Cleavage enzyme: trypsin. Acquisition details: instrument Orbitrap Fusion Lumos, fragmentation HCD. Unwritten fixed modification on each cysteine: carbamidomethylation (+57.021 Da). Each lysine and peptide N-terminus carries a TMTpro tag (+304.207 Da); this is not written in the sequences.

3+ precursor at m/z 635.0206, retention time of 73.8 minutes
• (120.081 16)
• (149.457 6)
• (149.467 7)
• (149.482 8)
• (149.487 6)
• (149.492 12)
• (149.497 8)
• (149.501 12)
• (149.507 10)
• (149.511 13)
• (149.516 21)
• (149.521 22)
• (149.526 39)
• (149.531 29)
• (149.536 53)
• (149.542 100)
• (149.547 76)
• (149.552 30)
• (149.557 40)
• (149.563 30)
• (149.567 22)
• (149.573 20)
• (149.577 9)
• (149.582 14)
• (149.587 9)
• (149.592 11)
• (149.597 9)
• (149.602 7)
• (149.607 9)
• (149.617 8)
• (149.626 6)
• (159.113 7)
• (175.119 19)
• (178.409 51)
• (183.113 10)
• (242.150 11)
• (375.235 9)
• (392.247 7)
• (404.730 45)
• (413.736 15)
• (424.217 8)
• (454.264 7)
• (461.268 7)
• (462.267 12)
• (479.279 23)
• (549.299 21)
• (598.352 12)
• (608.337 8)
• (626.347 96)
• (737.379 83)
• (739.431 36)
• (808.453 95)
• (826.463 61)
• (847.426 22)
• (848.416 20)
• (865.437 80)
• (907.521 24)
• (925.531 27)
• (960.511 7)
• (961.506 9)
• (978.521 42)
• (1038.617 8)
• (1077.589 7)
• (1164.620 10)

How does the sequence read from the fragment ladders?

The precursor at m/z 635.0206, charge 3+, has a neutral mass of 1902.040 Da.

Reading the y ions from the C-terminus, with water plus a proton (19.018) as the start:
y1 175.119: +156.101 = R
y3 375.235: +200.116 = a mass that would fit L/I + S, or T + V
y4 462.267: +87.032 = S
y5 549.299: +87.032 = S
y7 737.379: +188.080 = a mass that would fit G + M, or S + T
y8 865.437: +128.058 = Q
y9 978.521: +113.084 = L/I
y10 1077.589: +99.068 = V
y11 1164.620: +87.031 = S
Whole peptide (MH+) minus the last y ion: 738.43 = a gap (residues unknown)

b ions, from the N-terminus, starting at a proton (1.007):
b1 392.247: +391.240 = S with the terminal +304.21
b2 479.279: +87.032 = S
b3 626.347: +147.068 = F
b4 739.431: +113.084 = L/I
b5 826.463: +87.032 = S
b6 925.531: +99.068 = V
b7 1038.617: +113.086 = L/I

These singly charged ions give only part of the sequence: SSFLSVLQ(188.080 Da)SS(200.116 Da)R. Read L as L or I.

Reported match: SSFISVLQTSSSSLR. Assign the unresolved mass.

- TS: calculated 188.080, observed 188.080
- SL: calculated 200.116, observed 200.116
Total: 1902.038 Da calculated, 1902.040 Da from the precursor.

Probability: 0.99
Assignments: 120.081 is imm. F, 175.119 is y1, 242.150 is int LQ, 375.235 is y3, 392.247 is b1, 424.217 is y8-H2O(2+), 461.268 is b2-H2O, 462.267 is y4, 479.279 is b2, 549.299 is y5, 598.352 is a3, 608.337 is b3-H2O, 626.347 is b3, 737.379 is y7, 739.431 is b4, 808.453 is b5-H2O, 826.463 is b5, 847.426 is y8-H2O, 848.416 is y8-NH3, 865.437 is y8, 907.521 is b6-H2O, 925.531 is b6, 960.511 is y9-H2O, 978.521 is y9, 1038.617 is b7, 1077.589 is y10, 1164.620 is y11